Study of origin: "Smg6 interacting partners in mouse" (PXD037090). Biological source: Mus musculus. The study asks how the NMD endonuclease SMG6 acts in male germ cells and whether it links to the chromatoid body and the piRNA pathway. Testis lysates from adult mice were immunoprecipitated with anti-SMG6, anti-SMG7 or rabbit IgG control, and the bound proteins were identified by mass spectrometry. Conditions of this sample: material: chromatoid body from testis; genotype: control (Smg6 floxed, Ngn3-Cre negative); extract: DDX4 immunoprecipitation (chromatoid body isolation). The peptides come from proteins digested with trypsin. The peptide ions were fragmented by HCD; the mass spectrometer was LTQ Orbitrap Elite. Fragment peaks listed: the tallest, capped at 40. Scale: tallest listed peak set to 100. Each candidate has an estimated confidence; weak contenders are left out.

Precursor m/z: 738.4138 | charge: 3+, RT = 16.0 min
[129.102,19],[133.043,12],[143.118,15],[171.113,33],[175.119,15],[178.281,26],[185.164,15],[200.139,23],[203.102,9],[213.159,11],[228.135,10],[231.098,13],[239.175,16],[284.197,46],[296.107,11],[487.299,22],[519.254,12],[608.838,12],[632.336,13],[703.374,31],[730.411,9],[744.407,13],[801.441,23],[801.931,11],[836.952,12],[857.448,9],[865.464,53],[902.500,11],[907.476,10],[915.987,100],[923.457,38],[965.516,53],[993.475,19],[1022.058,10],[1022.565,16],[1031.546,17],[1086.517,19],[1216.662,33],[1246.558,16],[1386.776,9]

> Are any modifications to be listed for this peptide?
Negative.

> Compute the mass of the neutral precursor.
A neutral mass of 2212.220 Da follows from (m/z − 1.00728) × 3.

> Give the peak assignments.
  175.119 y1+
  487.299 y4+
  730.411 y6+
  902.500 y8+
  1031.546 y9+
  1216.662 y11+
  608.838 y11++
  1386.776 y13+
  744.407 y14++
  801.441 y15++
  836.952 y16++
  865.464 y17++
  915.987 y18++
  965.516 y19++
  1022.058 y20++
  171.113 b2+
  284.197 b3+
  907.476 y18-NH3++
  143.118 a2+
  185.164 IV-CO internal
  200.139 AK internal
  203.102 ET-CO internal
  213.159 IV internal
  228.135 GIG internal
  231.098 ET internal
  1022.565 y20++ iso1

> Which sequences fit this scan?
  VAIVTGANTGIGKETAKDLAQR (very high, 99%)

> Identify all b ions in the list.
b2 and b3.